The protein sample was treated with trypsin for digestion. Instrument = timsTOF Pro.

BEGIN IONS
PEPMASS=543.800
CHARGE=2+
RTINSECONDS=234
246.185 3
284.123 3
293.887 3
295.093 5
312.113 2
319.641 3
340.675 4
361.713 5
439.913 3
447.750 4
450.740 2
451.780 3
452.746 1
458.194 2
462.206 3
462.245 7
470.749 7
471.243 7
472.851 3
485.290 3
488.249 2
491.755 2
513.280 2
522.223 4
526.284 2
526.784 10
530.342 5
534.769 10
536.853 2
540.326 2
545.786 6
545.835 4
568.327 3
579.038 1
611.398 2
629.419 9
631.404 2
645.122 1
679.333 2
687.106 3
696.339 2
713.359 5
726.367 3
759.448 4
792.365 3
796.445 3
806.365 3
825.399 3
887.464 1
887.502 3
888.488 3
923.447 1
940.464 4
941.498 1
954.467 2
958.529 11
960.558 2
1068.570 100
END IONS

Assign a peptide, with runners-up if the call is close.
QAEEVRQVK (0.99)

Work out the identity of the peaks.
246.185 [y2], 312.113 [b3-17], 458.194 [b4], 462.245 [b8-17^2], 470.749 [b8^2], 530.342 [y4], 629.419 [y5], 696.339 [b6-17], 713.359 [b6], 887.502 [y7], 923.447 [b8-17], 941.498 [y8-17], 958.529 [y8]